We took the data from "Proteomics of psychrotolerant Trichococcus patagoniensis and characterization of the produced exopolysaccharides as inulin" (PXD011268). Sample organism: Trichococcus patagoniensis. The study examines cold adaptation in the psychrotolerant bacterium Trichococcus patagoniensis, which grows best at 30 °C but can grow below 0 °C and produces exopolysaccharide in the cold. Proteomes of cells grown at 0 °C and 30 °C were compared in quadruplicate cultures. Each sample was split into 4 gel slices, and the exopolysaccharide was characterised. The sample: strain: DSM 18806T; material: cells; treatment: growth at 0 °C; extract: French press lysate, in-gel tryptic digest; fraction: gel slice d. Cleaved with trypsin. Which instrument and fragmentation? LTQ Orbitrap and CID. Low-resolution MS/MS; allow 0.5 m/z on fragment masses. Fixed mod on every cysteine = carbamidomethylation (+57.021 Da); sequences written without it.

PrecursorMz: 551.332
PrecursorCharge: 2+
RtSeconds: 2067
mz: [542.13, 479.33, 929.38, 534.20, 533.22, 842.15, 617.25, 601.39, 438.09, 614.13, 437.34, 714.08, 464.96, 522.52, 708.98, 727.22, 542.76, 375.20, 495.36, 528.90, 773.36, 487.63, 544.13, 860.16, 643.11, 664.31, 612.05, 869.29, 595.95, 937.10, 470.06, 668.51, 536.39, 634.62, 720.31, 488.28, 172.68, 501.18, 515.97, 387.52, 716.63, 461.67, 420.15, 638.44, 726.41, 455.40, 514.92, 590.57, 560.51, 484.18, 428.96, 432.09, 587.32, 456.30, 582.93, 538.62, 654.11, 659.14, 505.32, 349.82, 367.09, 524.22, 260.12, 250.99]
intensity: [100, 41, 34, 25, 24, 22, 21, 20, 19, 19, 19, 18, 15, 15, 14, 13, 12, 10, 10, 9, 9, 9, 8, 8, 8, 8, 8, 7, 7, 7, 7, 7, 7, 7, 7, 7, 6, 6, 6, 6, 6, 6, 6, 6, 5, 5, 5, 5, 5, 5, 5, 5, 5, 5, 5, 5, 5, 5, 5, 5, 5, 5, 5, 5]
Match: TASQIILDLK
Certainty: 99%
Other possibilities: none
Mods: none; Monoisotopic mass: 1100.6441 Da; Backbone bonds with an ion: 5 of 9; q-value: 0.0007; Species: Trichococcus patagoniensis; Measured neutral mass: 1100.649 Da
Interpreted peaks:
542.13 precursor-H2O++
929.38 y8
842.15 b8 or y7
601.39 y5
614.13 b6
714.08 y6
464.96 y8++
727.22 b7
375.20 y3
470.06 y4-H2O
488.28 y4
501.18 b5
484.18 b5-NH3